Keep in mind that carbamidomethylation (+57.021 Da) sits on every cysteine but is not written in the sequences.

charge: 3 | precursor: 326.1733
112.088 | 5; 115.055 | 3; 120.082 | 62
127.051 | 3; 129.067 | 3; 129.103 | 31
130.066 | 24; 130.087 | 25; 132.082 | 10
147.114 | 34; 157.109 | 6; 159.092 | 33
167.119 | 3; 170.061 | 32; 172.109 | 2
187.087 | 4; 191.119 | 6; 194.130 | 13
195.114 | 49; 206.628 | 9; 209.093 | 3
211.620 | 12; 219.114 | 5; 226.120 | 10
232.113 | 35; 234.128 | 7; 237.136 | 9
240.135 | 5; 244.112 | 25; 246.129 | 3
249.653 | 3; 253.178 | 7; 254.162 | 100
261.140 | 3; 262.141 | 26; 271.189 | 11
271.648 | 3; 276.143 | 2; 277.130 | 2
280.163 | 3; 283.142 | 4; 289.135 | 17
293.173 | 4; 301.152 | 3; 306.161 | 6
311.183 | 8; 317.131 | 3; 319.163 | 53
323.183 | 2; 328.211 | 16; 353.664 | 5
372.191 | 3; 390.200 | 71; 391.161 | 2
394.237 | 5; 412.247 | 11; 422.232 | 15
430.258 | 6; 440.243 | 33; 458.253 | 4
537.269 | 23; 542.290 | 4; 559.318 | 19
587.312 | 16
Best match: RPWFAGDK - 0.70 / RPWFAGN(+0.98)K - 0.20
Different peptides fit this precursor.
Measured neutral mass: 975.498 Da
Interpreted peaks (first sequence):
y1: 147.114
y2: 262.141
y3: 319.163
y4: 390.200
y5: 537.269
b2: 254.162
b3: 440.243
b4: 587.312
y1-H2O: 129.103
y1-NH3: 130.087
y3-H2O: 301.152
y4-H2O: 372.191
y6-NH3²⁺: 353.664
b2-NH3: 237.136
b3-H2O: 422.232
b3-H2O²⁺: 211.620
a3: 412.247
a4: 559.318
int(AG): 129.067
int(FA-CO): 191.119
int(FA): 219.114
int(FAGD): 391.161
R-NH3 immonium: 112.088
F immonium: 120.082
W immonium: 159.092

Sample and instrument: Species: Homo sapiens. The enzyme used for digestion was trypsin. Precursors were fragmented using HCD.